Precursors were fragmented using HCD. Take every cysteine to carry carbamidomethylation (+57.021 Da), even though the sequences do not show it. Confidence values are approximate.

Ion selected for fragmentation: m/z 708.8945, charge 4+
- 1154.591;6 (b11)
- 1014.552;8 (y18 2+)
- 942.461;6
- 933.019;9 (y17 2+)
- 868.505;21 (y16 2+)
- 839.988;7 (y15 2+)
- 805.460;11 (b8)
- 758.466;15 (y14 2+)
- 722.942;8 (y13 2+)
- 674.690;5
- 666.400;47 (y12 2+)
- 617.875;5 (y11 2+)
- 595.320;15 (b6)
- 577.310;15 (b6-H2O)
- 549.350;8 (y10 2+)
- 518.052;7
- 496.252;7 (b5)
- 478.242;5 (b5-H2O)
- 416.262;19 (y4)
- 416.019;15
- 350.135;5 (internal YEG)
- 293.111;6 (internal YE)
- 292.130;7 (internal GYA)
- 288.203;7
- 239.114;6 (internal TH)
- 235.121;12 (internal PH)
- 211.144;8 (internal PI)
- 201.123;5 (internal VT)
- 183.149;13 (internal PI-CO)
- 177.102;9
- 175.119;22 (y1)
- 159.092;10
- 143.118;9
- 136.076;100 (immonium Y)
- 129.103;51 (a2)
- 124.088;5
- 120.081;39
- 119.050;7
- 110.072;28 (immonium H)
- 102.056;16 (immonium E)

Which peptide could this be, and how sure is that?
GVTHTVPIYEGYALPHAILRLDLAGR, probability 0.99

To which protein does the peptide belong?
Actin, cytoplasmic 2 (ACTG1, P63261), residues 158 to 183; the same sequence is also encoded elsewhere (other genes: 1).

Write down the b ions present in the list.
b5, b6, b8 and b11.

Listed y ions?
y1, y4, y10, y11, y12, y13, y14, y15, y16, y17 and y18.

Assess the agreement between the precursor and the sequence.
Compared with the calculated m/z (708.8934), the error amounts to +1.5 ppm.